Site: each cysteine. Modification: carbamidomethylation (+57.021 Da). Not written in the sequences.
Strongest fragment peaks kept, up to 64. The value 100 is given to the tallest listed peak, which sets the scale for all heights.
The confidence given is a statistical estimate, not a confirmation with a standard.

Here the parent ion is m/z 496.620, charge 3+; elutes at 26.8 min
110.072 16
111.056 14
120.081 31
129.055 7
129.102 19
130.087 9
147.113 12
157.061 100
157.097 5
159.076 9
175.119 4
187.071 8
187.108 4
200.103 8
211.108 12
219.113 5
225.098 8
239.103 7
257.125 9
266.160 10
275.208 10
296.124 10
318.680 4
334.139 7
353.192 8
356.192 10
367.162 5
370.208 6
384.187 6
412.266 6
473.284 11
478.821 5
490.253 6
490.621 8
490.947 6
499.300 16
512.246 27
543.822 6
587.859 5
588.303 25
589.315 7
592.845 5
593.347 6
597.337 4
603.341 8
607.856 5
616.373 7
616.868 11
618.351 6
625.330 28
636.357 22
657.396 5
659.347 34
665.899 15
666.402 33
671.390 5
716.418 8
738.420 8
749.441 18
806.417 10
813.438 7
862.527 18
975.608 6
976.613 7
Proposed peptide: [Acetyl]-DVGAQILLHSHKK
Est. probability: 90%
Not ruled out: -
Modified residues: acetylation on the N-terminus; Monoisotopic mass: 1486.8256 Da; Matched intensity: 36%; Backbone bonds with an ion: 11 of 12
What each peak is: 636.357 (y(5)+), 129.102 (y(1)-H2O+), 749.441 (y(6)+), 862.527 (y(7)+), 499.300 (y(4)+), 110.072 (immonium H), 665.899 (y(12)++), 147.113 (y(1)+), 356.192 (internal VGAQ), 296.124 (b(3)-H2O+), 275.208 (y(2)+), 257.125 (internal GAQ), 130.087 (y(1)-NH3+), 353.192 (internal SHK), 616.373 (y(11)++), 239.103 (b(2)-H2O+), 976.613 (y(8)+ M+1), 618.351 (y(5)-H2O+), 412.266 (y(3)+), 370.208 (internal GAQI), 543.822 (y(9)-NH3++), 490.947 (prec-NH3+++), 490.253 (internal HSHK), 975.608 (y(8)+), 657.396 (y(12)-NH3++), 607.856 (y(11)-NH3++), 367.162 (b(4)-H2O+), 587.859 (y(10)++), 318.680 (y(5)++)

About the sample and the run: The sample was obtained from Homo sapiens. Digestion: trypsin. The spectra were recorded with HCD fragmentation.